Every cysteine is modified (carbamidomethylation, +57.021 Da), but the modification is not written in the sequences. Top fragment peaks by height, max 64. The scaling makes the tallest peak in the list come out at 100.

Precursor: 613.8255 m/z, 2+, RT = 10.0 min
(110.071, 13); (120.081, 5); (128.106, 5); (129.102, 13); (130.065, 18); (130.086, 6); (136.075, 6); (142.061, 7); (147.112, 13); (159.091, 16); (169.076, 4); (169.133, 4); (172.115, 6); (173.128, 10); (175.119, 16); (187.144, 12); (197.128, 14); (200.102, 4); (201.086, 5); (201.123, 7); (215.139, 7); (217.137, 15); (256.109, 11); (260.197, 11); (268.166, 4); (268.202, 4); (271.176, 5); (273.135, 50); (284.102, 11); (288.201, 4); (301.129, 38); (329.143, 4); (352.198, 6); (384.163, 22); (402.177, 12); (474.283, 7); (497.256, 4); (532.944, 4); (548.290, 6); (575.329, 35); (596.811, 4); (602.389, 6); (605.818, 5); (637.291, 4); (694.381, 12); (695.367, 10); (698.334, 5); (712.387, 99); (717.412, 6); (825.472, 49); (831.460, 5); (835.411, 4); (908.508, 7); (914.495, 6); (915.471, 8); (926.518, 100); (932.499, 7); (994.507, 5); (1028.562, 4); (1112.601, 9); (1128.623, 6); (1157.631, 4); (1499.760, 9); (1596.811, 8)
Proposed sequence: NWTIHTWIR
ID confidence: very strong
Modified residues: none
Molecular formula: C58H83N17O13
Calculated mass: 1225.6356 Da
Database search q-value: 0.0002
Order not shown by the fragments: none
Identified fragments: 110.07 (H immonium) | 159.09 (W immonium) | 175.12 (y1) | 187.14 (internal-TI-CO) | 197.13 (internal-TI-H2O) | 215.14 (internal-TI) | 271.18 (y2-NH3) | 273.14 (a2) | 284.10 (b2-NH3) | 288.20 (y2) | 301.13 (b2) | 352.20 (internal-TIH) | 384.16 (b3-H2O) | 402.18 (b3) | 474.28 (y3) | 548.29 (y8-NH3++) | 575.33 (y4) | 694.38 (y5-H2O) | 695.37 (y5-NH3) | 712.39 (y5) | 825.47 (y6) | 908.51 (y7-H2O) | 926.52 (y7) | 1112.60 (y8)

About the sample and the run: Sample details: material: cells. Protein digestion was performed with trypsin. The spectra were recorded on Orbitrap Fusion Lumos.